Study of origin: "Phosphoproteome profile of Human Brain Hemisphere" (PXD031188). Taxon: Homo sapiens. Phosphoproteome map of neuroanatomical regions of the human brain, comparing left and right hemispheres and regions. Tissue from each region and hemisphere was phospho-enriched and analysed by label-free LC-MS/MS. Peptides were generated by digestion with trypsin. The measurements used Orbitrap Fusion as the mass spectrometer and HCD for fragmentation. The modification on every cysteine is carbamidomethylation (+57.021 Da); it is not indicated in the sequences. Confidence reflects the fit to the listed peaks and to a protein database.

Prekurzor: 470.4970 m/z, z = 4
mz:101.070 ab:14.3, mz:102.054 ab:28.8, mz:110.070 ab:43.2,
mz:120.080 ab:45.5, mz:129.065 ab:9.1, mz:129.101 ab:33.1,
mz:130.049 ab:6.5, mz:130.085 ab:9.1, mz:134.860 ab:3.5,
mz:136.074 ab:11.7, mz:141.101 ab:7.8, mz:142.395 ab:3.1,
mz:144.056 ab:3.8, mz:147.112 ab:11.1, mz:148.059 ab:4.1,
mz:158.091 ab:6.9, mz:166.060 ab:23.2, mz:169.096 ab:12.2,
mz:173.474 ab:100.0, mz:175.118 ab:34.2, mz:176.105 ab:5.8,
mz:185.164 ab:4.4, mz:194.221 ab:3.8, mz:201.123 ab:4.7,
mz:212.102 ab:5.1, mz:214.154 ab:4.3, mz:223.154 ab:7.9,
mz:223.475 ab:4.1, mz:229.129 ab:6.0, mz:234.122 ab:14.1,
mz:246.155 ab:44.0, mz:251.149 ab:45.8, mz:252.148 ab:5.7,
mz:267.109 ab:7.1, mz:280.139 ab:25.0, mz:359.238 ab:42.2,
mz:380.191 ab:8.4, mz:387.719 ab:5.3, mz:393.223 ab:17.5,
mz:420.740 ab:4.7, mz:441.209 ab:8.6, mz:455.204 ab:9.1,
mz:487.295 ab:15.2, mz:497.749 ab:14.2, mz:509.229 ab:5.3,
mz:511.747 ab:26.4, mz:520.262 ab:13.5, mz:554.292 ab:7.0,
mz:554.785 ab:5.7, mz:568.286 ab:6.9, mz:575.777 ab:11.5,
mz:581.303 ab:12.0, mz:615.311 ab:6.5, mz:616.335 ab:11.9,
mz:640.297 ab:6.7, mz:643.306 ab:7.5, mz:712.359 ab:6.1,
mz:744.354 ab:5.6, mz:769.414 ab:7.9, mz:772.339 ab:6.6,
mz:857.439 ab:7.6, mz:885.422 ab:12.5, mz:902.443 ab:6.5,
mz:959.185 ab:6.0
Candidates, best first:
* IHEEEVRELQEQLAR, 0.99
Mass error: -0.3 ppm
Intensity explained: 38%
Cleavages seen: 10 of 14
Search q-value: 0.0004
Protein's organism: Homo sapiens
Neutral mass: 1877.959 Da
Order taken from the database: I1-H2, E5-E8
Matched peaks: b2 (251.149) | y2 (246.155) | immonium H (110.070) | y3 (359.238) | y1 (175.118) | immonium E (102.054) | b8^2 (511.747) | y4 (487.295) | immonium Q (101.070) | y5 (616.335) | b3 (380.191) | a2 (223.154) | b9^2 (568.286) | y1-NH3 (158.091) | y2-NH3 (229.129) | b4 (509.229)